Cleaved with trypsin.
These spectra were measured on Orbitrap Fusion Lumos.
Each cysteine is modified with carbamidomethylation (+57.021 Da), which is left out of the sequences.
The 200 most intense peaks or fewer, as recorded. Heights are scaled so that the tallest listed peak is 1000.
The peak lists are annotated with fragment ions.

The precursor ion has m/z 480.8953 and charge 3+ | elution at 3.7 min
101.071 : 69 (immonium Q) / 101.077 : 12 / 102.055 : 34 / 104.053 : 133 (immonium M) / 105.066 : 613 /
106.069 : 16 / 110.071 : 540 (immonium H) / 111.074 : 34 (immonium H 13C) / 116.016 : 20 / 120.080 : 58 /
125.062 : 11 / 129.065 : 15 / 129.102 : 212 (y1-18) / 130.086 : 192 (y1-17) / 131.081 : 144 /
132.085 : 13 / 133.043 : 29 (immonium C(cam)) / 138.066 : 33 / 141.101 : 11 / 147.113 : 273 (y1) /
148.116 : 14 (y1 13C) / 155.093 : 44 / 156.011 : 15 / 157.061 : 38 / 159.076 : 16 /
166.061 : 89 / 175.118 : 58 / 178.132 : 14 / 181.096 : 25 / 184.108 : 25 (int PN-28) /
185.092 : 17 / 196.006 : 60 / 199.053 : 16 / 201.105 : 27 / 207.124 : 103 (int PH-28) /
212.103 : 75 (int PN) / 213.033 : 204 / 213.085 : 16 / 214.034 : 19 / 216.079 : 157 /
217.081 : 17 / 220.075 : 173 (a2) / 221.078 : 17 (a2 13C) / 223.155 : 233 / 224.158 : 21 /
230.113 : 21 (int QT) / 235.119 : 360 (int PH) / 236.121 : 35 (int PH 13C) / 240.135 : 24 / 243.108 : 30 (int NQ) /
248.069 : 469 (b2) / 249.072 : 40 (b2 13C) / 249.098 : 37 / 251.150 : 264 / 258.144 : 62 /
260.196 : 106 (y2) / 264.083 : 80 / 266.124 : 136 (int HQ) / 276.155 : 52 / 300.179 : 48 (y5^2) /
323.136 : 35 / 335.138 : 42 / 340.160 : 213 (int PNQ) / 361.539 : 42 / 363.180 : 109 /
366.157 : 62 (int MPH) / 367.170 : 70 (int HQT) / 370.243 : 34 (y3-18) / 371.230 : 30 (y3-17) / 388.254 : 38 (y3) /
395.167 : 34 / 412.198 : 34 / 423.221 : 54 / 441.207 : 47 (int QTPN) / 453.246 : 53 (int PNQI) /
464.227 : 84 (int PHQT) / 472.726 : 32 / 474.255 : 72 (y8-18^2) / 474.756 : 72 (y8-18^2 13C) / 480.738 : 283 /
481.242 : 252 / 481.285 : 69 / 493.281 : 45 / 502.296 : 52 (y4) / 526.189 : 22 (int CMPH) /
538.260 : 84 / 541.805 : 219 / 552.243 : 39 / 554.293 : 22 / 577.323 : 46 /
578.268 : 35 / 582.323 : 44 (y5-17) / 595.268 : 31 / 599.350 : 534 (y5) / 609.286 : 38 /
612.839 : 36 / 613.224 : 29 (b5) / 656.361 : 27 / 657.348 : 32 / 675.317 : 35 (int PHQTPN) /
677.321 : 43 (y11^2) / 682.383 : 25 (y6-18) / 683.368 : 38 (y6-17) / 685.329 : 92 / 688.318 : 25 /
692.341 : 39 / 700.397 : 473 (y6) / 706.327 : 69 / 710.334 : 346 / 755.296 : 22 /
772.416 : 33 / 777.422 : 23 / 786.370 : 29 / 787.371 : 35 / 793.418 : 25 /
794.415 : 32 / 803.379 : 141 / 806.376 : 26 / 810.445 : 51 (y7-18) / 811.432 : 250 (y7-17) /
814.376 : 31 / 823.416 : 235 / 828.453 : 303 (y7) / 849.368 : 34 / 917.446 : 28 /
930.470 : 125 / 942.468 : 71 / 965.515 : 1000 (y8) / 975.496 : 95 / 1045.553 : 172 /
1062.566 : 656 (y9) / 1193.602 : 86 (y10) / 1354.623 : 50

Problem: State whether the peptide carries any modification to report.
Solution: None.

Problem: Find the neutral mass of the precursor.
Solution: The calculation (m/z − 1.00728) × 3 returns 1439.664 Da.

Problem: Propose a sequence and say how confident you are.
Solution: SCMPHQTPNQIK
How sure: 99%